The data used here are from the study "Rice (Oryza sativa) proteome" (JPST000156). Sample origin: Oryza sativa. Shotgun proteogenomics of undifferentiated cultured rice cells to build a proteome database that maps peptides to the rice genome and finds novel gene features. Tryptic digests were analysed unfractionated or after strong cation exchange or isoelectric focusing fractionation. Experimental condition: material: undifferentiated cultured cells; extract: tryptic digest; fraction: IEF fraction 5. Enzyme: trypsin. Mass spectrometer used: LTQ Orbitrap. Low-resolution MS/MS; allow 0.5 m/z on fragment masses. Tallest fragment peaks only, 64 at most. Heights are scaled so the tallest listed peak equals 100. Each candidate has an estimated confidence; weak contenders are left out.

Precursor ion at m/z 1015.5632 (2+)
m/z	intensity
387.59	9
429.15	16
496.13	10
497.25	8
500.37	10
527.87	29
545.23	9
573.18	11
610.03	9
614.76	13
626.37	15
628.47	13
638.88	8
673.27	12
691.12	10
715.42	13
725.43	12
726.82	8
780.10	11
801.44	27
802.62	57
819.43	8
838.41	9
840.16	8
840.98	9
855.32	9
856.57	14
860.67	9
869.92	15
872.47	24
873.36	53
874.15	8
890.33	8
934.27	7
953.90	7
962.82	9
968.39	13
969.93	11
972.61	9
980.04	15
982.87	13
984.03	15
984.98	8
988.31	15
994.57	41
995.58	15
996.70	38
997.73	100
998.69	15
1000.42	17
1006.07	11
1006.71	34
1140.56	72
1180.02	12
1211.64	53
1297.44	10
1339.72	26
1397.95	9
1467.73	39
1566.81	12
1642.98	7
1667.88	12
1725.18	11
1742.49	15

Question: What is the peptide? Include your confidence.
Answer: QYATVQQAQPLSTNIVLR 99%

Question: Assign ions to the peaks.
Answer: [(1140.56, "y10"), (802.62, "y7"), (873.36, "b8-NH3"), (1211.64, "y11"), (994.57, "y9-H2O"), (1467.73, "y13"), (1006.71, "precursor-H2O++"), (801.44, "b7-H2O"), (1339.72, "y12"), (872.47, "b8-H2O"), (1000.42, "b9-H2O"), (995.58, "y9-H2O M+1"), (869.92, "y16++"), (715.42, "y6"), (673.27, "b6-H2O"), (1566.81, "y14"), (1667.88, "y15"), (691.12, "b6"), (500.37, "y4"), (545.23, "b5-H2O"), (890.33, "b8"), (819.43, "b7")]